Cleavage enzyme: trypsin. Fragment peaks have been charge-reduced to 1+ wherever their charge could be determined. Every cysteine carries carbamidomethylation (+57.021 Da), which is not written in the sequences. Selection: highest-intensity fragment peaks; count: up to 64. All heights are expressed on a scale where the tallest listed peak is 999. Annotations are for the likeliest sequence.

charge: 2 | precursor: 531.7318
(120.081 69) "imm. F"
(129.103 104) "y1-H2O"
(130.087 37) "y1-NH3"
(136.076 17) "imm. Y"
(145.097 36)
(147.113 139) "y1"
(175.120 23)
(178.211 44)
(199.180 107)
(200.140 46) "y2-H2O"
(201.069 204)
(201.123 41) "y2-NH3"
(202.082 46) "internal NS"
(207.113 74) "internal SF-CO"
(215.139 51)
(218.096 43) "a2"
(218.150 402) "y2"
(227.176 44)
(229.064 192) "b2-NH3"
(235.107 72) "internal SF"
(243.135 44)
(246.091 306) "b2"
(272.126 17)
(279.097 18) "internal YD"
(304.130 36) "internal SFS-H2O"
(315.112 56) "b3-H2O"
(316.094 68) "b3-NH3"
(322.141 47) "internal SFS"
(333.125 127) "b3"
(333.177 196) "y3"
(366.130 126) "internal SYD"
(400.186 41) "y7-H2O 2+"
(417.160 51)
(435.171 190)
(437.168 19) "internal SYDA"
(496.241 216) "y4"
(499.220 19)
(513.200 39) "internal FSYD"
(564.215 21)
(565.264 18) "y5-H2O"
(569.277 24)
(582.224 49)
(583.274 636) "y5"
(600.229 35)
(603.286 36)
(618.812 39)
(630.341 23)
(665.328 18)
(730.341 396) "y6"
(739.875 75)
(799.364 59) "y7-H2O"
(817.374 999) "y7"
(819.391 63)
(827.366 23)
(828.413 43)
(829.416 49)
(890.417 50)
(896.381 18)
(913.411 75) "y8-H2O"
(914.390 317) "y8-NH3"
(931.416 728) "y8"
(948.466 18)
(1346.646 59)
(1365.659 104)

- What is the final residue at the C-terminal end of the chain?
  Lysine, i.e. K.

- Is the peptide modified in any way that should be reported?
  No, none.

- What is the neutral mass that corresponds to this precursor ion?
  Using (m/z − 1.00728) × 2, the mass is 1061.449 Da.

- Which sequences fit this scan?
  {"MNSFSYDAK": "99%"}

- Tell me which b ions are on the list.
  b2 and b3.

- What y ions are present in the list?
  y1, y2, y3, y4, y5, y6, y7 and y8.

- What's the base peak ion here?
  It is y7 at m/z 817.374: the last 7 residues (SFSYDAK), charge 1+.